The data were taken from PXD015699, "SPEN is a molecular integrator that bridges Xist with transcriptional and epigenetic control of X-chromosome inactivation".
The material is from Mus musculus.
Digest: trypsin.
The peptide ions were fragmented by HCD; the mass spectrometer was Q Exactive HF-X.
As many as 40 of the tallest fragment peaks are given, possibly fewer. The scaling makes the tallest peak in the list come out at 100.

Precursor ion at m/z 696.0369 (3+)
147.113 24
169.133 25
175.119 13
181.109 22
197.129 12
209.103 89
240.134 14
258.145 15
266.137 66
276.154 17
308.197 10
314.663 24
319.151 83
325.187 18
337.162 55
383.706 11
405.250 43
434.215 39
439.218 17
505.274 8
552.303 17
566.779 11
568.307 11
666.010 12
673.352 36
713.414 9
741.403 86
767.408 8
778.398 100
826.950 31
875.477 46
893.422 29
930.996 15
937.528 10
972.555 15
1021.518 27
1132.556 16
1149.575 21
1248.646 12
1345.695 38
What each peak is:
y(1): 147.113
int PV-CO: 169.133
a(2): 181.109
int PV: 197.129
b(2): 209.103
y(2)-H2O: 258.145
b(5)++: 266.137
y(2): 276.154
int PPL: 308.197
b(6)++: 314.663
b(3)-H2O: 319.151
int PVQ: 325.187
b(3): 337.162
int PPPL: 405.250
b(4): 434.215
y(3): 439.218
y(4): 552.303
y(9)-NH3++: 566.779
int PVQKD: 568.307
y(11)++: 673.352
b(7): 741.403
y(6): 778.398
y(14)++: 826.950
y(15)++: 875.477
y(7): 893.422
y(16)-NH3++: 930.996
b(9): 937.528
y(8): 1021.518
y(9)-NH3: 1132.556
y(9): 1149.575
y(10): 1248.646
y(11): 1345.695
Proposed sequence: HAQPPPLPVQKDPELYEK, 99%
PTMs: none
Calculated mass: 2085.0895 Da
Matched intensity: 92%
Cleavages seen: 15 of 17
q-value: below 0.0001
Taxon: Mus musculus
Stretches of unproven order: H1-A2, P13-E14